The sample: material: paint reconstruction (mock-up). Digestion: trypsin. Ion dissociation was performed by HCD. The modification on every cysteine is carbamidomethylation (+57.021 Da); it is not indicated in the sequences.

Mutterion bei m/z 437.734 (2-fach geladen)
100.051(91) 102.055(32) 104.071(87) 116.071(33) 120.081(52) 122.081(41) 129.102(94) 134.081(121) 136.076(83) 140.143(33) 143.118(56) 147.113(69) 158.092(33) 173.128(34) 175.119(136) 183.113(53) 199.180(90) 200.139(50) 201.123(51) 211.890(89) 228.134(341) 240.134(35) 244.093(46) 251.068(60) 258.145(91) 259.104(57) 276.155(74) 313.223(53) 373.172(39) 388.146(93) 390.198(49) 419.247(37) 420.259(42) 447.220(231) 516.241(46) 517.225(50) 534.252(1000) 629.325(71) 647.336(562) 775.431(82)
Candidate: GGLLSGNEK
P(correct): 50%
Competing matches: GGLISGNEK (confidence 50%)
The I/L forms fit the peaks equally well.
Identified fragments (best match): y5 (534.252); y6 (647.336); b3 (228.134); y4 (447.220); y1-H2O (129.102); int(SGNE) (388.146); y2-H2O (258.145); y2 (276.155); y6-H2O (629.325); y1 (147.113); int(SGN) (259.104); int(LS-H2O) (183.113); int(LS) (201.123); y5-NH3 (517.225); a3 (200.139); y3 (390.198); y5-H2O (516.241); int(NE) (244.093); y3-NH3 (373.172); int(LS-CO) (173.128); imm(E) (102.055)